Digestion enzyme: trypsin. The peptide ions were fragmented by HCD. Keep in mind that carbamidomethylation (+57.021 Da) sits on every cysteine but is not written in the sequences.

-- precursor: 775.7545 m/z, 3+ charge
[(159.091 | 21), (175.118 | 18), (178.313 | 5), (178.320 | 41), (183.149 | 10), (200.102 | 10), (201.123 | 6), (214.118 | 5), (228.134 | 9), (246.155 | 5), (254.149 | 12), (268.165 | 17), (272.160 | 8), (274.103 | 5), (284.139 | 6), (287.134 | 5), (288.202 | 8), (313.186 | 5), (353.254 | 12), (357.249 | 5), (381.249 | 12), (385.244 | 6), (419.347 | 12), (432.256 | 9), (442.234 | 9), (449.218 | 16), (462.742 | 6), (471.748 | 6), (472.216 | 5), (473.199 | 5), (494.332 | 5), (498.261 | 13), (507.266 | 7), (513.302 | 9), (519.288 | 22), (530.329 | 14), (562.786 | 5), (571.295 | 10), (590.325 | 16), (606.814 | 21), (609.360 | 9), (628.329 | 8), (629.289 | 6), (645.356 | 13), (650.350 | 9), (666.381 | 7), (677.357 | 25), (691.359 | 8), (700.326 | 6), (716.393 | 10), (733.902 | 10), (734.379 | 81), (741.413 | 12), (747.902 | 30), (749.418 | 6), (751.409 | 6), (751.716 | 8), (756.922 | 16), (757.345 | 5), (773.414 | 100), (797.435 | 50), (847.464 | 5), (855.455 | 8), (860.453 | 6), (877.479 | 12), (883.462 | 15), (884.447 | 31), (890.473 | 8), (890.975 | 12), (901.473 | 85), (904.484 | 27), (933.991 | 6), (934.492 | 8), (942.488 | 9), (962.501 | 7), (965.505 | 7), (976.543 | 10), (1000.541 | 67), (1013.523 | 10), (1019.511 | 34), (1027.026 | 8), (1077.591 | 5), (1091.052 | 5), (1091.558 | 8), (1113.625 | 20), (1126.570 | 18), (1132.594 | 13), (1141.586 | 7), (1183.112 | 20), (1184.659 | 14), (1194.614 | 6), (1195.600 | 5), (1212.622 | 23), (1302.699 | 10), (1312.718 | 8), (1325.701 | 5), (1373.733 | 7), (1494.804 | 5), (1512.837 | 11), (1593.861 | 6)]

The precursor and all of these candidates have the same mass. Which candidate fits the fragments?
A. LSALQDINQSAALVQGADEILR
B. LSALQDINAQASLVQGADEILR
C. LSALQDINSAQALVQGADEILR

C.

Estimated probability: 99%
Fragment assignments:
773.41 y7
901.47 y8
1000.54 y9
884.45 y8-NH3
1212.62 b12
1113.63 y10
175.12 y1
883.46 y8-H2O
1184.66 y11
530.33 y4
645.36 y5
254.15 b3-H2O
741.41 b7
1013.52 b10
716.39 y6
513.30 b5
442.23 y8-H2O 2+
942.49 b9
855.46 b8
628.33 b6
272.16 b3
1312.72 y12
288.20 y2
1141.59 b11
385.24 b4
201.12 b2
1194.61 b12-H2O
1195.60 b12-NH3
357.25 a4
1325.70 b13
287.13 internal SAQ
313.19 internal ALQ
Looks chimeric with: TM(ox)ELVEGFEAQTVQVFENLK [z=3] - y5 650.35, y6 749.42, y7 877.48, y8 976.54, y9 1077.59